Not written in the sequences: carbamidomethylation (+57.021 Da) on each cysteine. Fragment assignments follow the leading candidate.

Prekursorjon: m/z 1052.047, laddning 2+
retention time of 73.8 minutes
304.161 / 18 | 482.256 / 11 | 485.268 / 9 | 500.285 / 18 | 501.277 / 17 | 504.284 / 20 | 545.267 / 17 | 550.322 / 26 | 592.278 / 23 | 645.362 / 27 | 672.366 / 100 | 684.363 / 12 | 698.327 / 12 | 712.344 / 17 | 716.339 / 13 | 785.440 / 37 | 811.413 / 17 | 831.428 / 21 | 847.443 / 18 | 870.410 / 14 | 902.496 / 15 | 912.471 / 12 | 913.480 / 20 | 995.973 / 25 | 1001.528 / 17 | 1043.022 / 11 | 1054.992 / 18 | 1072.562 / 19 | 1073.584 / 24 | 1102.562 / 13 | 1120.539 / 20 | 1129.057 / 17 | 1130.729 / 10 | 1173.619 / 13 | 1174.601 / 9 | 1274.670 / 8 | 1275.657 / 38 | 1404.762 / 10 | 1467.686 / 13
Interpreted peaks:
y(6)+	672.366
y(7)+	785.440
y(4)+	504.284
y(10)+	1072.562
y(2)+	304.161
b(8)-H2O+	811.413
y(9)+	1001.528
b(7)+	716.339
b(11)+	1102.562
y(11)+	1173.619
b(7)-H2O+	698.327
b(9)-H2O+	912.471
b(5)-H2O+	482.256
parent-H2O++	1043.022
y(12)+	1274.670
Assignment: EAVTVSELTTASQ[+0.9840]LPASLER
Probability correct: 90%
Other contenders: none
Formula: C89H151N23O35; Theoretical neutral mass: 2102.0743 Da; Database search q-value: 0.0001; Organism: Flavobacterium johnsoniae; Measured neutral mass: 2102.079 Da

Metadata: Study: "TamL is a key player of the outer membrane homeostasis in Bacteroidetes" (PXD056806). organism=Flavobacterium johnsoniae. Sample conditions: medium: CYE medium. Protease used: trypsin. Instrument: timsTOF Pro.